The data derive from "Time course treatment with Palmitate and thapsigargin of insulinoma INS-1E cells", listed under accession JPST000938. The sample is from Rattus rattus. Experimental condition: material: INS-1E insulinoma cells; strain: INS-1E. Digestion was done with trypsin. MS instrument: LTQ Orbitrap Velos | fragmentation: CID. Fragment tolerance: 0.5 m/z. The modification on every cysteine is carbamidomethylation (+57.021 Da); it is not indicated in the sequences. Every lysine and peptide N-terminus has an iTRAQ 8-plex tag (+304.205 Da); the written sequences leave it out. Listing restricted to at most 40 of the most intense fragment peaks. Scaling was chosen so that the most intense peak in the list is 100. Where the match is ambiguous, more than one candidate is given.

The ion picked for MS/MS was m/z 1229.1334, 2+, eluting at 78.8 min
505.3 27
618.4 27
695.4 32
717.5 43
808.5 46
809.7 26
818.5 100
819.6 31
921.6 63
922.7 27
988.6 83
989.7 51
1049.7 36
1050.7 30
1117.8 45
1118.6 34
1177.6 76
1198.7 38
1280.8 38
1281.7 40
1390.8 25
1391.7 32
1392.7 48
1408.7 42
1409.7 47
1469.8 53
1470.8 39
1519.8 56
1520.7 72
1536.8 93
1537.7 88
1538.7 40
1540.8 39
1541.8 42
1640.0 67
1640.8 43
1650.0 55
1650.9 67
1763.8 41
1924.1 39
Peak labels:
| m/z | ion |
|---|---|
| 505.3 | y(4) |
| 618.4 | y(5) |
| 695.4 | b(3) |
| 808.5 | b(4) |
| 818.5 | y(7) |
| 819.6 | y(7) M+1 |
| 921.6 | b(5) |
| 922.7 | b(5) M+1 |
| 988.6 | y(9) |
| 989.7 | y(9) M+1 |
| 1049.7 | b(6) |
| 1050.7 | b(6) M+1 |
| 1117.8 | y(10) |
| 1118.6 | y(10) M+1 |
| 1177.6 | b(7) |
| 1280.8 | y(11) |
| 1390.8 | y(12)-H2O |
| 1408.7 | y(12) |
| 1409.7 | y(12) M+1 |
| 1469.8 | b(9) |
| 1470.8 | b(9) M+1 |
| 1536.8 | y(13) |
| 1537.7 | y(13) M+1 |
| 1540.8 | b(10) |
| 1541.8 | b(10) M+1 |
| 1640.0 | b(11) |
| 1640.8 | b(11) M+1 |
| 1650.0 | y(14) |
| 1650.9 | y(14) M+1 |
Ranking:
* TECLIQQYEAVSLLNSER [very strong]
Mods: only the fixed ones
Formula: C98[13C]7H173N28[15N]O36S
Mass error: -0.1 ppm
Share of listed intensity explained: 75%
Backbone bonds with an ion: 11 of 17
From protein: Microtubule-actin cross-linking factor 1 (Macf1, D3ZHV2)
Measured neutral mass: 2456.252 Da